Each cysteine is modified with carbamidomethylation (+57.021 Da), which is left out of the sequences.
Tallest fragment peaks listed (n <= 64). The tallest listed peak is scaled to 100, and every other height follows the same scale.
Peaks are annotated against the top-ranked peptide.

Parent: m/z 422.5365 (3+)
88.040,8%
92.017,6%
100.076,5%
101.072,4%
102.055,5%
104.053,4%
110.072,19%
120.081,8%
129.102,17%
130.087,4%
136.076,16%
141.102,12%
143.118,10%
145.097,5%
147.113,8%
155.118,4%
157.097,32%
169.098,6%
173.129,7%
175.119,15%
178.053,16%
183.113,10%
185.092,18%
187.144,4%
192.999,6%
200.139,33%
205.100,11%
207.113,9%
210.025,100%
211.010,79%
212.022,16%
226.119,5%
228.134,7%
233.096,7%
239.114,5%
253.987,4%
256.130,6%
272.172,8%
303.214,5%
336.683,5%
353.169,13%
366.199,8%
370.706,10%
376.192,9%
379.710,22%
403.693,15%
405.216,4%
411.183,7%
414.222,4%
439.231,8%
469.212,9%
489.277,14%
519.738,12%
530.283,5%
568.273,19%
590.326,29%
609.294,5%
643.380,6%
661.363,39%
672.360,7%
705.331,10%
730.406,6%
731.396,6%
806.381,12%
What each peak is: 175.119 is y1 +R; 439.231 is y3 +TY; 568.273 is y4 +E; 705.331 is y5 +H; 353.169 is y5++; 806.381 is y6 +T; 403.693 is y6++; 469.212 is y7++ +M; 519.738 is y8++ +T; 228.134 is b2 +NL; 200.139 is a2; 102.055 is immonium E; 104.053 is immonium M; 110.072 is immonium H; 136.076 is immonium Y
First choice: NLTMTHETYR
Estimated probability: 99%
PTMs: none; Calculated monoisotopic mass: 1264.5870 Da; Bonds covered: 7 of 9; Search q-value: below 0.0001; Neutral mass: 1264.588 Da

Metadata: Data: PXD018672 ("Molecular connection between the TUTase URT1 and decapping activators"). Taxon: Arabidopsis thaliana. Proteins were proteolysed with trypsin.